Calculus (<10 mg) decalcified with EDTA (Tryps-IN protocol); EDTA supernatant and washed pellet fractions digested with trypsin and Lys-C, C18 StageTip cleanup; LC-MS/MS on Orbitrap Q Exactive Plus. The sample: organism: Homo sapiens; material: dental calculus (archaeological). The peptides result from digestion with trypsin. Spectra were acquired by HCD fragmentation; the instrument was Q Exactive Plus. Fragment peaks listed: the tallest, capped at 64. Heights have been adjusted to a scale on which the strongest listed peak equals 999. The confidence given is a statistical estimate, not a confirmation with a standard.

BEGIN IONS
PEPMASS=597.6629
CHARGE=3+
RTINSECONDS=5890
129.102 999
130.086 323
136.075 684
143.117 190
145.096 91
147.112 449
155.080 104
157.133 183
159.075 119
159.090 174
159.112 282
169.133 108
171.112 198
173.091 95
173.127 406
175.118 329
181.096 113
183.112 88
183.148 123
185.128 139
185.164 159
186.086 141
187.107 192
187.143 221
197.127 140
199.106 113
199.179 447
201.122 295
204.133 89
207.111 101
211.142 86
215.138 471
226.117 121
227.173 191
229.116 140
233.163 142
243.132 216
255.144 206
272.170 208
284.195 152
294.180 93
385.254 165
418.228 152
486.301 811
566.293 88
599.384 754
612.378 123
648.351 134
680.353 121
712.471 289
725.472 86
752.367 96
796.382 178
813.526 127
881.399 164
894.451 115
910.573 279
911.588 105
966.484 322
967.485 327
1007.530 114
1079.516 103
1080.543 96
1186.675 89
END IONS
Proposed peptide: LEM[Oxidation]SKFQ[Deamidated]PTLLTLPR (confident, 99%)
PTMs: oxidation on M3 and deamidation on Q7
Formula: C81H135N19O24S
Calculated mass: 1789.9648 Da
Share of listed intensity explained: 31%
Bonds covered: 11 of 14
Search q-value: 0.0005
Fragment matches: 486.301 [y4]; 599.384 [y5]; 215.138 [a2]; 175.118 [y1]; 712.471 [y6]; 910.573 [y8]; 243.132 [b2]; 272.170 [y2]; 255.144 [y2-NH3]; 385.254 [y3]; 881.399 [b7]; 813.526 [y7]; 1079.516 [b9]; 752.367 [b6]; 1186.675 [y10]